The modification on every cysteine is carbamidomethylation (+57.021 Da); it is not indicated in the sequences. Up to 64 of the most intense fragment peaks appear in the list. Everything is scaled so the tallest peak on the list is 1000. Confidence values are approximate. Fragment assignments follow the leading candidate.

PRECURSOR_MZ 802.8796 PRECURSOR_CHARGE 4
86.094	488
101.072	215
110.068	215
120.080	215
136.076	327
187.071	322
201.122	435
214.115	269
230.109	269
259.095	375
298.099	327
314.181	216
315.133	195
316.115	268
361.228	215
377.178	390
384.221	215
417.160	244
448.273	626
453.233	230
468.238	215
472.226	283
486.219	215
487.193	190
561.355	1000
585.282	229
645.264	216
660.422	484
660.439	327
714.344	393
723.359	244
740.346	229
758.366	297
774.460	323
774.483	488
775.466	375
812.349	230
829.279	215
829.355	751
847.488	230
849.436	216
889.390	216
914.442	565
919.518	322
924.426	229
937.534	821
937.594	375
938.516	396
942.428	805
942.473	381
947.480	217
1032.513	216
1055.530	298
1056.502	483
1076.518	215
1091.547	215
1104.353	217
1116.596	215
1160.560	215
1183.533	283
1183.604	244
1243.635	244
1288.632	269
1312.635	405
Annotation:
448.273 → y4
561.355 → y5
660.422 → y6
774.483 → y7
937.534 → y8
486.219 → b4
585.282 → b5
829.355 → b7
942.428 → b8
1055.530 → b9
1183.604 → b10
1312.635 → b11
919.518 → y8-H2O
924.426 → b8-H2O
914.442 → a8
315.133 → QEG internal
316.115 → EGE internal
86.094 → Imm-L/I
101.072 → Imm-Q
120.080 → Imm-F
136.076 → Imm-Y
What it could be: {"FNHSVEDLLQEGEEADDDDIYNVLSTLK": 0.90}
Modified residues: none
Calculated mass: 3207.4732 Da
Explained intensity: 44%
Precursor neutral mass: 3207.489 Da

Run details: The sample was obtained from Homo sapiens. Recorded for this sample: material: induced pluripotent stem cells; strain: 32R1-P32. The digesting enzyme was trypsin. The data come from TripleTOF 5600.